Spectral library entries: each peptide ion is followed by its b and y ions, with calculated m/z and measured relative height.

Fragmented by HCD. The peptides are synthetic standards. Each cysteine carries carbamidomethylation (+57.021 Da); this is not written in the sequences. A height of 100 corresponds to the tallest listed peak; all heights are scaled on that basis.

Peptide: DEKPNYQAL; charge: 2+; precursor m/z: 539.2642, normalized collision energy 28
(132.102,88) = y1
(203.139,100) = y2
(245.077,40) = b2
(331.198,8) = y3
(373.172,8) = b3
(374.169,29) = b6^2
(438.198,43) = b7^2
(470.225,1) = b4
(473.717,21) = b8^2
(494.261,2) = y4
(584.267,37) = b5
(705.357,17) = y6
(747.331,56) = b6
(833.452,31) = y7
(875.389,74) = b7
(946.427,43) = b8

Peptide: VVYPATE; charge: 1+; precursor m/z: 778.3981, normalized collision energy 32
(148.060,7) = y1
(199.144,21) = b2
(249.108,58) = y2
(320.145,8) = y3
(362.207,4) = b3
(417.198,100) = y4
(459.260,4) = b4
(580.261,28) = y5

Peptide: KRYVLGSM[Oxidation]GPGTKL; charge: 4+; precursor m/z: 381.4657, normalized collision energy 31
(132.102,16) = y1
(224.637,1) = b3^2
(258.163,62) = y5^2
(260.197,48) = y2
(274.171,4) = b4^2
(285.203,4) = b2
(286.674,6) = y6^2
(317.841,1) = b8^3
(330.713,6) = b5^2
(359.224,12) = b6^2
(361.245,12) = y3
(402.740,100) = b7^2
(418.266,83) = y4
(448.267,5) = b3
(476.258,9) = b8^2
(504.768,10) = b9^2
(515.319,62) = y5
(547.335,12) = b4
(572.340,35) = y6
(660.419,10) = b5
(717.441,12) = b6
(804.473,5) = b7
(863.429,1) = y9

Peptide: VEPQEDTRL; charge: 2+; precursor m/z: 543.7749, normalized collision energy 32
(229.118,13) = b2
(381.193,2) = y6^2
(389.251,19) = y3
(429.719,100) = y7^2
(504.278,5) = y4
(633.320,20) = y5
(761.379,16) = y6
(858.432,48) = y7